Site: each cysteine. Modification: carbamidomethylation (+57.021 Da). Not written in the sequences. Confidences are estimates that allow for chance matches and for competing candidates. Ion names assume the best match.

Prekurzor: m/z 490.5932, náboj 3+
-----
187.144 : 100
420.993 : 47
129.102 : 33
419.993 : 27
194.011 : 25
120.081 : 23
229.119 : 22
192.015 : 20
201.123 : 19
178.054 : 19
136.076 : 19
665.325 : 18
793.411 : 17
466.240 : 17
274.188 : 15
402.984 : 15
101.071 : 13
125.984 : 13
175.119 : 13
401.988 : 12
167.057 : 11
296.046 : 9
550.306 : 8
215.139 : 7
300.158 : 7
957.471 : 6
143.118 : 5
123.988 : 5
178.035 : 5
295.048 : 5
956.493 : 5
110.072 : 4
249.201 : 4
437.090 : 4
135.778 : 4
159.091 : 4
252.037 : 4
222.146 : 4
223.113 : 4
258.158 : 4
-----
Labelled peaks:
- y1, 175.119
- y2, 274.188
- y4, 550.306
- y5, 665.325
- y7, 956.493
- b2, 215.139
- a2, 187.144
- int. LDA, 300.158
- imm(F), 120.081
- imm(Y), 136.076
Proposed peptide: TILDAYKDFEVR
Match confidence: confident, 99%
Mods: none; Calculated monoisotopic mass: 1468.7562 Da; Error: +1.1 ppm; Backbone bonds with an ion: 6 of 11; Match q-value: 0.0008; Neutral mass: 1468.758 Da

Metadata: The digest was prepared with trypsin. The instrument in this experiment was Orbitrap Fusion. These are deconvoluted peaks, so an ion of higher charge, the precursor included, can appear at its 1+ m/z.